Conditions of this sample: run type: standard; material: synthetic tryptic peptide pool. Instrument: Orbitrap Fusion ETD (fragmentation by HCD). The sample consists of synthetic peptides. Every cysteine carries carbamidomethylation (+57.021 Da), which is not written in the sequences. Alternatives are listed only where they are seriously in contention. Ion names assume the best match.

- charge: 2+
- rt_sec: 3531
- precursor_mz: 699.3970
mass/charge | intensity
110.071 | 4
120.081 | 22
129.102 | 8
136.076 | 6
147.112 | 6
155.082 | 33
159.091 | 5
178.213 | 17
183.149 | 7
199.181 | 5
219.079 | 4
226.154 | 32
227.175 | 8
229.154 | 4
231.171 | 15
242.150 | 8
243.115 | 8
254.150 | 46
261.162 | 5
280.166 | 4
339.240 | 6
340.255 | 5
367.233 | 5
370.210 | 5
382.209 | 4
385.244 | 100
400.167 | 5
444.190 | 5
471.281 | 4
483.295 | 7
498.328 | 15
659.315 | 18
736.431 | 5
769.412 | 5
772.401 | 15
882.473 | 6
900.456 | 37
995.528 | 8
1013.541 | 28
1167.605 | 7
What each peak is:
  231.171 y2 +VL
  385.244 y4 +PG
  498.328 y5 +L
  219.079 b2 +MS
  659.315 b8
  772.401 b9 +L
  900.456 b10 +Q
  1013.541 b11 +L
  1167.605 b13 +PG
  367.233 y4-H2O
  400.167 b5-H2O
  995.528 b11-H2O
  155.082 internal PG
  242.150 internal LQ
  254.150 internal PGV
  370.210 internal GALQ
Likeliest peptide: MSAGALGALQLPGVL, 0.90
Modifications: none | Chemical formula: C62H108N16O18S | Bond coverage: 6 of 14 | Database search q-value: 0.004 | Cleavage: one end was not made by the enzyme | Residues whose order the peaks leave open: M1-S2, A3-A8, P12-G13, V14-L15